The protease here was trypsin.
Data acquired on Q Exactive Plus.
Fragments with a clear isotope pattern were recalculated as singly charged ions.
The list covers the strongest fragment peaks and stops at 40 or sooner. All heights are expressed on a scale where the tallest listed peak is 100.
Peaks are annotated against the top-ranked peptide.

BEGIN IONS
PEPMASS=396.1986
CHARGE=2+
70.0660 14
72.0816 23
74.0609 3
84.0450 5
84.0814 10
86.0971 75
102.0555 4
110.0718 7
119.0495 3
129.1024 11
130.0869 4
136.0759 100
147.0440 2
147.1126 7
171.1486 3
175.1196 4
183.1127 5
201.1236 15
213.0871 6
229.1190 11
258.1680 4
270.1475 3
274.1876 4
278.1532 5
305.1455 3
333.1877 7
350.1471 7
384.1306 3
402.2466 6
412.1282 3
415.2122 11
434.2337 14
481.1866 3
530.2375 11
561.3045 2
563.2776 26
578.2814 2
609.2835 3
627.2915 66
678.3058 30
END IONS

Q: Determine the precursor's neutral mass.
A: Neutral mass = 2 × (m/z − 1.00728) = 790.383 Da.

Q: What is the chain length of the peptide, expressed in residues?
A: 7 residues.

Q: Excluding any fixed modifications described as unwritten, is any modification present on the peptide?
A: None to report.

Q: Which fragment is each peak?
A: 175.1196: y1 | 333.1877: y3 | 434.2337: y4 | 563.2776: y5 | 678.3058: y6 | 229.1190: b2 | 530.2375: b5 | 201.1236: a2 | 74.0609: immonium T | 84.0450: immonium E-H2O | 86.0971: immonium L/I | 102.0555: immonium E

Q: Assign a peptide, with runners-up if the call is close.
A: {"LDETASR": 0.99}

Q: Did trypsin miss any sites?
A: Zero missed sites.

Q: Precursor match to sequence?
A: Taking 396.1983 as the calculated m/z, the error equals +0.7 ppm.

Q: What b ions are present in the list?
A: b2 and b5.